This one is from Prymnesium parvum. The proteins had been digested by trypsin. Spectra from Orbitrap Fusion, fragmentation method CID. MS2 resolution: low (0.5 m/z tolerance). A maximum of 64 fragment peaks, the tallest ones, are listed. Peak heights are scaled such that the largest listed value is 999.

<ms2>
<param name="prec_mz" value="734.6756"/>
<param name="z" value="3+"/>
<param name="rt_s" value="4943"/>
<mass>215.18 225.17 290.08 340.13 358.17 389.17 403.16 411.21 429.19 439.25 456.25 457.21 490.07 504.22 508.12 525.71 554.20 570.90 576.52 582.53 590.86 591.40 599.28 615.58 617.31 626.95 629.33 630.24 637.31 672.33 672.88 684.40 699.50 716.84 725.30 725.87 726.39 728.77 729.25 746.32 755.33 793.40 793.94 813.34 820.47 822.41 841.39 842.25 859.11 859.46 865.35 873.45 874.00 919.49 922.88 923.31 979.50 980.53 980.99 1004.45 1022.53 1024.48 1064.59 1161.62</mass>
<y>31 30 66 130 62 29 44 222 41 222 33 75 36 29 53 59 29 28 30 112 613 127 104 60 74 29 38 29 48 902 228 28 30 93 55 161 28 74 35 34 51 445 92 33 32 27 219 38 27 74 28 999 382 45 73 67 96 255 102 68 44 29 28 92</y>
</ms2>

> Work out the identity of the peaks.
  684.40 y6
  755.33 y7
  590.86 y11^2
  672.33 y12^2
  793.40 y14^2
  873.45 y15^2
  922.88 y16^2
  980.53 y17^2
  358.17 b3
  457.21 b4
  617.31 b5
  746.32 b6
  859.46 b7
  1022.53 b8
  225.17 b2-18
  340.13 b3-18
  439.25 b4-18
  599.28 b5-18
  841.39 b7-18
  1004.45 b8-18
  842.25 b7-18 iso1

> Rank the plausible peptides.
ELDVC(+57.02)EIYPQSLAHNSNGR
Match probability: 0.99

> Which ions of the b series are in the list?
b3, b4, b5, b6, b7 and b8.

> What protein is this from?
Coatomer subunit beta' (AB1Y20_023666, A0AB34JF09), residues 347 to 365.

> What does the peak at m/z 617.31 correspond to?
mz=617.31; ion=b5; description=the first 5 residues (ELDVC), charge 1+

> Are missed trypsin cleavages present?
No site was missed.